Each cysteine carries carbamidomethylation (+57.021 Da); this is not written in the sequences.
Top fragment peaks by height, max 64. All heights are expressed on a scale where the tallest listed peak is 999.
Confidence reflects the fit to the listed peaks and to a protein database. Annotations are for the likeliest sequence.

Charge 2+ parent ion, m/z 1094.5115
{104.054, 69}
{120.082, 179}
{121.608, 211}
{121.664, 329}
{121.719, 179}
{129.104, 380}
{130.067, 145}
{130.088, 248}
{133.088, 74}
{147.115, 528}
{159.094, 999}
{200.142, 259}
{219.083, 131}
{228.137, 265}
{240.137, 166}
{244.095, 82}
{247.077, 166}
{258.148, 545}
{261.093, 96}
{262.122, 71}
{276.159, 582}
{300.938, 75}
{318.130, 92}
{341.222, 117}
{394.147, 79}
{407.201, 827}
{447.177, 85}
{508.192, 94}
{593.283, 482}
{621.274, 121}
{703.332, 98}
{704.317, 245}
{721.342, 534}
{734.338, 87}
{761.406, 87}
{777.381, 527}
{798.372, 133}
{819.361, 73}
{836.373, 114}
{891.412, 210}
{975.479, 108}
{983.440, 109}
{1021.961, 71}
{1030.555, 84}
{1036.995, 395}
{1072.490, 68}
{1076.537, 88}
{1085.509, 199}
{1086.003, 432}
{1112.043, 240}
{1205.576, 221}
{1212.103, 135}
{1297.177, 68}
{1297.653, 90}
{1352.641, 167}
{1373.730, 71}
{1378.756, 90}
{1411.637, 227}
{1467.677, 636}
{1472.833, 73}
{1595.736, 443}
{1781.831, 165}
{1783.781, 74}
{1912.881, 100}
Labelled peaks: 147.115 = y1 | 276.159 = y2 | 407.201 = y3 | 593.283 = y4 | 721.342 = y5 | 836.373 = y6 | 983.440 = y7 | 1411.637 = y11 | 1036.995 = y16++ | 247.077 = b2 | 394.147 = b3 | 508.192 = b4 | 621.274 = b5 | 777.381 = b6 | 975.479 = b8 | 1076.537 = b9 | 1205.576 = b10 | 1352.641 = b11 | 1467.677 = b12 | 734.338 = b12++ | 1595.736 = b13 | 798.372 = b13++ | 1781.831 = b14 | 891.412 = b14++ | 129.104 = y1-H2O | 130.088 = y1-NH3 | 258.148 = y2-H2O | 703.332 = y5-H2O | 704.317 = y5-NH3 | 219.083 = a2 | 1085.509 = precursor-H2O++ | 1086.003 = precursor-NH3++ | 200.142 = int(NL-CO) | 228.137 = int(NL) | 244.095 = int(DQ) | 261.093 = int(ME) | 262.122 = int(FN) | 318.130 = int(WM) | 447.177 = int(WME) | 104.054 = M immonium | 120.082 = F immonium | 159.094 = W immonium
Proposed sequence: DMFNLRPTTEFDQWMEK
Reliability: 99%
Modified residues: none | Theoretical neutral mass: 2186.9765 Da | Precursor mass error: +14.6 ppm | Share of listed intensity explained: 81% | Protein match: Ethanolamine ammonia-lyase large subunit (eutB, A0AAW9JR96) | Residues: 417-433 | Organism: Carnobacterium maltaromaticum | Measured neutral mass: 2187.008 Da | Order taken from the database: P7-T8

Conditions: Sample conditions: material: bacterial cells; medium: meat simulation medium; time: exponential growth phase. Digestion enzyme: trypsin. Instrument used: Q Exactive HF-X. Fragmentation used: HCD.